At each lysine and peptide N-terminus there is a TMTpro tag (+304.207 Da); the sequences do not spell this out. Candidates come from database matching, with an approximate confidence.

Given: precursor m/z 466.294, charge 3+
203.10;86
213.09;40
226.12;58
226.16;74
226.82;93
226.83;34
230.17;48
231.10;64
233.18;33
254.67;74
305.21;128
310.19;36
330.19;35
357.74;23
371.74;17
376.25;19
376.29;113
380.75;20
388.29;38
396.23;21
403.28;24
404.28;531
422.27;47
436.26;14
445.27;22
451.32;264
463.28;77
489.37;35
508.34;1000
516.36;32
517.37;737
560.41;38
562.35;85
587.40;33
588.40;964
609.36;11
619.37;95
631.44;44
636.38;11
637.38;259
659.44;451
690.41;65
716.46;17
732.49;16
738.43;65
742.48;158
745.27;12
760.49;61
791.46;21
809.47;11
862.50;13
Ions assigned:
ion	m/z
internal TE-28	203.10
internal TE-18	213.09
y(1)^2	226.16
internal TE	231.10
y(2)^2	254.67
whole tag	305.21
y(3)-18^2	310.19
a(1)	376.29
y(5)-18^2	396.23
b(1)	404.28
y(1)	451.32
a(2)	489.37
y(2)	508.34
b(2)	517.37
a(3)	560.41
b(3)	588.40
y(3)-18	619.37
a(4)	631.44
y(3)	637.38
b(4)	659.44
a(5)	732.49
y(4)	738.43
b(5)-18	742.48
b(5)	760.49
y(5)-18	791.46
y(5)	809.47
y(6)-18	862.50
Peptide: VLAATEGK
Posterior probability: 99%
Modifications: only the fixed ones; Monoisotopic mass: 1395.8583 Da; Explained intensity: 86%; Backbone bonds with an ion: 7 of 7; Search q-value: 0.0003; From protein: 3-oxoacid CoA-transferase subunit B (Bd2097, Q6MLB7); Position in protein: 199-206; Measured neutral mass: 1395.860 Da

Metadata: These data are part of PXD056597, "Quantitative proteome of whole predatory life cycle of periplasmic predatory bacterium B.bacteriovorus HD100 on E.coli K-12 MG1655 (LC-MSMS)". The analysed material came from Bdellovibrio bacteriovorus HD100. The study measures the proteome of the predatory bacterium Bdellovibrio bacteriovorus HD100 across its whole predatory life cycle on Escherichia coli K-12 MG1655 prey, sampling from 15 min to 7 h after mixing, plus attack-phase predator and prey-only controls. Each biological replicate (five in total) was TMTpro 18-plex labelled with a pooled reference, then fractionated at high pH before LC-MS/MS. Recorded for this sample: strain: HD100 and K-12 MG1655; material: cell pellet; genotype: wild type; medium: Ca/HEPES buffer. The proteins had been digested by trypsin. Tandem mass spectra were obtained on Orbitrap Fusion Lumos.